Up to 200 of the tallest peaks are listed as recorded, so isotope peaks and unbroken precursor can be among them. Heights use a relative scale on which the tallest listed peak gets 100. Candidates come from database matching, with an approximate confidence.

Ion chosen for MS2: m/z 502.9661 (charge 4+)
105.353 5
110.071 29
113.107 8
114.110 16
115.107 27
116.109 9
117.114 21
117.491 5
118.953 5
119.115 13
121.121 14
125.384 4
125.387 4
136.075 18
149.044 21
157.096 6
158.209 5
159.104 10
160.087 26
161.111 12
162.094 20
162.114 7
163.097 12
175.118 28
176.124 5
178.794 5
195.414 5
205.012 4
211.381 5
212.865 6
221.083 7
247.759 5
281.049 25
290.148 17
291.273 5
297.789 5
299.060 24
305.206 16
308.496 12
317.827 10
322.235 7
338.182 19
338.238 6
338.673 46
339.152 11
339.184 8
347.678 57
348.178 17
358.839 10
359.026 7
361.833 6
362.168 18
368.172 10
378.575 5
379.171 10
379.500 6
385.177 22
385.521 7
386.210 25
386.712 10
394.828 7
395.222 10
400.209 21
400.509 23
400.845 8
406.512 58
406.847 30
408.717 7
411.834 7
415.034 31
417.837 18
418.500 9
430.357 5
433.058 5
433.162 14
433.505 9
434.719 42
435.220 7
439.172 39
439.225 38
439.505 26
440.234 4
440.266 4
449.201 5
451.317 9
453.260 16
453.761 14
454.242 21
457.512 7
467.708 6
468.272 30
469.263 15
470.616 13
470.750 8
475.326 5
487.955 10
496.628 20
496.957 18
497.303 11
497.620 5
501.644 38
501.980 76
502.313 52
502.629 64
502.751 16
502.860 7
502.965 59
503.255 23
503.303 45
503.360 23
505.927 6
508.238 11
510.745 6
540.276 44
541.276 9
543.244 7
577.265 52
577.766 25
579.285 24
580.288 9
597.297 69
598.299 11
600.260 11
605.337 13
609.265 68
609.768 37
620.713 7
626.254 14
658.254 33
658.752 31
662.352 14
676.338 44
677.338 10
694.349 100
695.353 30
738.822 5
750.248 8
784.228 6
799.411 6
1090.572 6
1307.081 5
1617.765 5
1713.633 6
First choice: [iTRAQ8plex]-YHGHS[Phospho]M[Oxidation]SDPGTTYR
How sure: 98%
PTMs: an iTRAQ 8-plex tag on the N-terminus, phosphorylation on S5 and oxidation on M6
Molecular formula: C75[13C]7H122N24[15N]O30PS
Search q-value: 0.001
Observed mass: 2007.835 Da
Peaks accounted for: 110.071 imm(H) | 113.107 reporter ion | 114.110 reporter ion | 115.107 reporter ion | 116.109 reporter ion | 117.114 reporter ion | 119.115 reporter ion | 121.121 reporter ion | 136.075 imm(Y) | 175.118 y1 | 290.148 y5-H2O 2+ | 338.182 y2 | 338.673 y6-H2O 2+ | 347.678 y6 2+ | 348.178 y6 2+ iso1 | 400.209 b4 2+ | 434.719 b5-H3PO4 2+ | 435.220 b5-H3PO4 2+ iso1 | 439.172 b8 3+ | 439.225 y3 | 439.505 b8 3+ iso1 | 468.272 b1 | 502.965 parent 4+ | 508.238 b6-H3PO4 2+ | 540.276 y4 | 541.276 y4 iso1 | 579.285 y5-H2O | 580.288 y5-H2O iso1 | 597.297 y5 | 598.299 y5 iso1 | 605.337 b2 | 609.265 b8-H3PO4 2+ | 609.768 b8-H3PO4 2+ iso1 | 658.254 b8 2+ | 658.752 b8 2+ iso1 | 662.352 b3 | 676.338 y6-H2O | 677.338 y6-H2O iso1 | 694.349 y6 | 695.353 y6 iso1 | 799.411 b4

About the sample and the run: The sample derives from Phaeodactylum tricornutum. The sample: material: cells. Digestion of the proteins employed trypsin. The instrument in this experiment was LTQ Orbitrap Velos.